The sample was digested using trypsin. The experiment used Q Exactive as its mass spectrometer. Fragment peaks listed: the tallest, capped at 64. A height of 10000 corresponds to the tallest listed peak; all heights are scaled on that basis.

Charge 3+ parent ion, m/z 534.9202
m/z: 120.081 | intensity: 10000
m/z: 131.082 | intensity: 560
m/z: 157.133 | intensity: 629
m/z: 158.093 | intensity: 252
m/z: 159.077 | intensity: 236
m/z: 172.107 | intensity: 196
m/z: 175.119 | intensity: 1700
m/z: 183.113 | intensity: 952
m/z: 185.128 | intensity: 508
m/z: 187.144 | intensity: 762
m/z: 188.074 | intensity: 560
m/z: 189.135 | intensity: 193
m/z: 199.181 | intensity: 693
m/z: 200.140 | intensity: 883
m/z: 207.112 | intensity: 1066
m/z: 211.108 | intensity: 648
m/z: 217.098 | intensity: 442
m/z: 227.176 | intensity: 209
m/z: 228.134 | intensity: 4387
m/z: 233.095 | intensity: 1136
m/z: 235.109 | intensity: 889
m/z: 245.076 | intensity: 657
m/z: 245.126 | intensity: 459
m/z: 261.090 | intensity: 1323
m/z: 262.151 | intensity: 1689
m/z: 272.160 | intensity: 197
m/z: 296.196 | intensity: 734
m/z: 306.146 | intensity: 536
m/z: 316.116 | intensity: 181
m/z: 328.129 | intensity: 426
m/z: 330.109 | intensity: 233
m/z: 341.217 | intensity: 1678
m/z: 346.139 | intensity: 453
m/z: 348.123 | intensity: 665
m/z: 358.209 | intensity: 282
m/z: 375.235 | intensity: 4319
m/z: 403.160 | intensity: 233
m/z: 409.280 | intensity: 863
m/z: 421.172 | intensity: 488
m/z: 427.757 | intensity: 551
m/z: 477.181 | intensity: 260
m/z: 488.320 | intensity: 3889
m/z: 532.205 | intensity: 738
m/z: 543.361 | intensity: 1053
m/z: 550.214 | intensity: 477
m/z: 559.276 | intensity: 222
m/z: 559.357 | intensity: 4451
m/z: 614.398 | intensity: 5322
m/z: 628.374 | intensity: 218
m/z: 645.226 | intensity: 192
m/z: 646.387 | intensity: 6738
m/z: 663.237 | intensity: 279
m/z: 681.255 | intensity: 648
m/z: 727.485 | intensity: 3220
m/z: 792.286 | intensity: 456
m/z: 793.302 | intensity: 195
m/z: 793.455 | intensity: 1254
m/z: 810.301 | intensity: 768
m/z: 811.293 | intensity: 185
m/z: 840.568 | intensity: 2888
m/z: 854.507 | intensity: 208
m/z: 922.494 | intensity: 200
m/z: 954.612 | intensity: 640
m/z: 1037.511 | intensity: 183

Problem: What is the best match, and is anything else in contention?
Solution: MESFADEFSAILSR 0.99

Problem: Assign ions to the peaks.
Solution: 175.119 -> y1 | 262.151 -> y2 | 375.235 -> y3 | 488.320 -> y4 | 559.357 -> y5 | 646.387 -> y6 | 793.455 -> y7 | 922.494 -> y8 | 261.090 -> b2 | 348.123 -> b3 | 681.255 -> b6 | 810.301 -> b7 | 158.093 -> y1-NH3 | 245.126 -> y2-NH3 | 358.209 -> y3-NH3 | 628.374 -> y6-H2O | 330.109 -> b3-H2O | 477.181 -> b4-H2O | 792.286 -> b7-H2O | 233.095 -> a2 | 131.082 -> internal-SA-CO | 157.133 -> internal-AI-CO | 159.077 -> internal-SA | 185.128 -> internal-AI | 199.181 -> internal-IL-CO | 207.112 -> internal-SF-CO | 217.098 -> internal-SF-H2O | 227.176 -> internal-IL | 235.109 -> internal-SF | 245.076 -> internal-DE | 272.160 -> internal-SAI | 306.146 -> internal-SFA | 316.116 -> internal-ADE | 421.172 -> internal-SFAD | 120.081 -> imm F